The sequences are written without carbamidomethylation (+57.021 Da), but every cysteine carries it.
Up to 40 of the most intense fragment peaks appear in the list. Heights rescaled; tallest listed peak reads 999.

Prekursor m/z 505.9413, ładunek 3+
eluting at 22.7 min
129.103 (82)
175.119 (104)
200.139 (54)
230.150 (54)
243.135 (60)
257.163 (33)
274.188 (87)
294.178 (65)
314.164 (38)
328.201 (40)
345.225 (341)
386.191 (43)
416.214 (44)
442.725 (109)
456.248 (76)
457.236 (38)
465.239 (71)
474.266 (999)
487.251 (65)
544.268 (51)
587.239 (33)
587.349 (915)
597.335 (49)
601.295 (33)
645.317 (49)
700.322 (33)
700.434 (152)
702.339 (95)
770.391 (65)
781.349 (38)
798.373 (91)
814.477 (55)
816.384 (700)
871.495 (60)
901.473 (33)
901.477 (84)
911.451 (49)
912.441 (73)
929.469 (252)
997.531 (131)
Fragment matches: 474.266 is y4, 587.349 is y5, 816.384 is b9, 345.225 is y3, 929.469 is b10, 700.434 is y6, 175.119 is y1, 702.339 is b8, 798.373 is b9-H2O, 274.188 is y2, 912.441 is b10-NH3, 465.239 is b10²⁺, 294.178 is y5²⁺, 487.251 is b5, 243.135 is internal IE, 871.495 is y8, 814.477 is y7, 230.150 is b2, 544.268 is b6, 645.317 is b7, 911.451 is b10-H2O, 416.214 is b4, 328.201 is y3-NH3, 457.236 is y4-NH3, 901.473 is a10, 257.163 is y2-NH3
Top candidate: TKGEAGTGNIIEAVR
Match confidence: confident, 98%
Modified residues: none
Elemental formula: C63H110N20O23
Precursor mass error: -2.1 ppm
Intensity explained: 84%
Backbone bonds with an ion: 12 of 14
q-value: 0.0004
Protein's organism: Cicer arietinum

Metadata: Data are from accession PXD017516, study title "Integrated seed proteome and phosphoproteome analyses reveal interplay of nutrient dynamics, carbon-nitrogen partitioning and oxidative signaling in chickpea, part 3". The origin of the sample is Cicer arietinum. The peptides result from digestion with trypsin. Spectra were acquired on TripleTOF 6600.